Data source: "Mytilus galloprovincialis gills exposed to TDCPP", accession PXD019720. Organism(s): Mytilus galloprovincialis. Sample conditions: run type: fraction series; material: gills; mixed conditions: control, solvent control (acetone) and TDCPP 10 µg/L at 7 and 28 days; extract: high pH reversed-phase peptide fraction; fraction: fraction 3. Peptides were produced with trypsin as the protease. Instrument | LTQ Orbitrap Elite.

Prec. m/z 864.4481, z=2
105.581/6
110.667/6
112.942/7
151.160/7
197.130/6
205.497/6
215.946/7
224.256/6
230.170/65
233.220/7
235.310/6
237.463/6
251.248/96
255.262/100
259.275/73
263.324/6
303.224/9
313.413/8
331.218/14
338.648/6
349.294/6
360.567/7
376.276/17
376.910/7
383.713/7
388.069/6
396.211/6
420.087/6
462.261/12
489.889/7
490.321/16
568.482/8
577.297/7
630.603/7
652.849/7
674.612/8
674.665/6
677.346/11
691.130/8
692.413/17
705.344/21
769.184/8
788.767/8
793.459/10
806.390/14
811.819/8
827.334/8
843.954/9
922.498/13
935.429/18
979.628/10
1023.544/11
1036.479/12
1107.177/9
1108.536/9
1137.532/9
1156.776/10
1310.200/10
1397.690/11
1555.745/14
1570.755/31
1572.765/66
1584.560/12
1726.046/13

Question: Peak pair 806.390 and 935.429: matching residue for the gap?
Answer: A difference of 129.039 is observed; it matches glutamate (E), residue mass 129.043.

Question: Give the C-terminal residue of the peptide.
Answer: Lysine, written K.

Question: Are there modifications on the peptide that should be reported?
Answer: Reportable modification: yes; a TMT 6/10/11-plex tag on the N-terminus and a TMT 6/10/11-plex tag on K11.

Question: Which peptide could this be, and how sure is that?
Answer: [TMT6plex]-TMNETETTTNK[TMT6plex] [high, 99%]

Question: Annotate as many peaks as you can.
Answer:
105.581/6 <?>
110.667/6 <?>
112.942/7 <?>
151.160/7 <?>
197.130/6 <?>
205.497/6 <?>
215.946/7 <?>
224.256/6 <?>
230.170/65 <tag ion>
233.220/7 <?>
235.310/6 <?>
237.463/6 <?>
251.248/96 <?>
255.262/100 <?>
259.275/73 <?>
263.324/6 <?>
303.224/9 <a_1>
313.413/8 <?>
331.218/14 <b_1>
338.648/6 <?>
349.294/6 <?>
360.567/7 <?>
376.276/17 <y_1>
376.910/7 <?>
383.713/7 <?>
388.069/6 <?>
396.211/6 <?>
420.087/6 <?>
462.261/12 <b_2>
489.889/7 <?>
490.321/16 <y_2>
568.482/8 <?>
577.297/7 <?>
630.603/7 <?>
652.849/7 <?>
674.612/8 <?>
674.665/6 <?>
677.346/11 <a_4>
691.130/8 <?>
692.413/17 <y_4>
705.344/21 <b_4>
769.184/8 <?>
788.767/8 <?>
793.459/10 <y_5>
806.390/14 <b_5>
811.819/8 <?>
827.334/8 <?>
843.954/9 <?>
922.498/13 <y_6>
935.429/18 <b_6>
979.628/10 <?>
1023.544/11 <y_7>
1036.479/12 <b_7>
1107.177/9 <?>
1108.536/9 <?>
1137.532/9 <b_8>
1156.776/10 <?>
1310.200/10 <?>
1397.690/11 <y_10>
1555.745/14 <?>
1570.755/31 <?>
1572.765/66 <?>
1584.560/12 <?>
1726.046/13 <?>

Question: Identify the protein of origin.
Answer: Tektin (MGAL_10B089700, A0A8B6FPY5), residues 86 to 96.

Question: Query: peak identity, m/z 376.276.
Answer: mz=376.276; ion=y_1; description=the last residue (K), charge 1+

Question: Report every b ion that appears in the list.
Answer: b1, b2, b4, b5, b6, b7 and b8.

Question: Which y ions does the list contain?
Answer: y1, y2, y4, y5, y6, y7 and y10.